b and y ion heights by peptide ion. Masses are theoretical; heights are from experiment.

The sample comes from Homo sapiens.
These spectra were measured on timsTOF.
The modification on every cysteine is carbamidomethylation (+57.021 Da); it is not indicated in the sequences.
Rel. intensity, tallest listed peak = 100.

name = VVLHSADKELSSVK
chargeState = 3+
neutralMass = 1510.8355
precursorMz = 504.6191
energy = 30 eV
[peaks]
(420.245, 83) [y(4)]|(533.329, 47) [y(5)]|(536.319, 39) [b(5)]|(600.815, 80) [y(11)^2+]|(657.357, 66) [y(12)^2+]|(662.372, 87) [y(6)]|(706.891, 75) [y(13)^2+]|(790.467, 72) [y(7)]|
(976.531, 100) [y(9)]|(1063.563, 58) [y(10)]

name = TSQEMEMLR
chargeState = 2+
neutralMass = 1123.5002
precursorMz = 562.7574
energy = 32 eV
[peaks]
(419.243, 38) [y(3)]|(446.188, 15) [b(4)]|(548.286, 88) [y(4)]|(679.327, 76) [y(5)]|(808.369, 100) [y(6)]|(936.428, 55) [y(7)]|(1023.460, 26) [y(8)]

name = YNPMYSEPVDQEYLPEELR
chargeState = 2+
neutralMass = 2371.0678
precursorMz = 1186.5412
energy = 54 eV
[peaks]
(278.114, 53) [b(2)]|(375.166, 31) [b(3)]|(506.207, 82) [b(4)]|(643.341, 82) [y(5)]|(669.270, 51) [b(5)]|(756.302, 5) [b(6)]|(756.425, 62) [y(6)]|(885.345, 100) [b(7)]|
(919.488, 51) [y(7)]|(1048.531, 29) [y(8)]|(1081.466, 35) [b(9)]|(1176.589, 6) [y(9)]|(1291.616, 20) [y(10)]|(1453.594, 46) [b(12)]|(1487.738, 28) [y(12)]|(1616.780, 28) [y(13)]

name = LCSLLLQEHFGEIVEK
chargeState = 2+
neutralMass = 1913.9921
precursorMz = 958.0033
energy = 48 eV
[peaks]
(274.122, 55) [b(2)]|(361.154, 79) [b(3)]|(375.224, 96) [y(3)]|(474.238, 100) [b(4)]|(488.308, 68) [y(4)]|(587.322, 45) [b(5)]|(674.372, 31) [y(6)]|(821.440, 27) [y(7)]|
(828.465, 42) [b(7)]|(957.507, 7) [b(8)]|(958.499, 65) [y(8)]|(1087.542, 15) [y(9)]|(1215.600, 14) [y(10)]|(1328.684, 34) [y(11)]|(1427.699, 20) [b(12)]|(1441.769, 73) [y(12)]

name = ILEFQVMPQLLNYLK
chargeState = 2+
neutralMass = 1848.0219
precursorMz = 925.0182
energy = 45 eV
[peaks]
(227.175, 61) [b(2)]|(356.218, 100) [b(3)]|(503.286, 85) [b(4)]|(537.303, 46) [y(4)]|(631.345, 64) [b(5)]|(650.387, 74) [y(5)]|(730.413, 60) [b(6)]|(763.471, 76) [y(6)]|
(891.530, 55) [y(7)]|(958.507, 37) [b(8)]|(988.583, 56) [y(8)]|(1119.623, 64) [y(9)]|(1218.692, 9) [y(10)]|(1346.750, 40) [y(11)]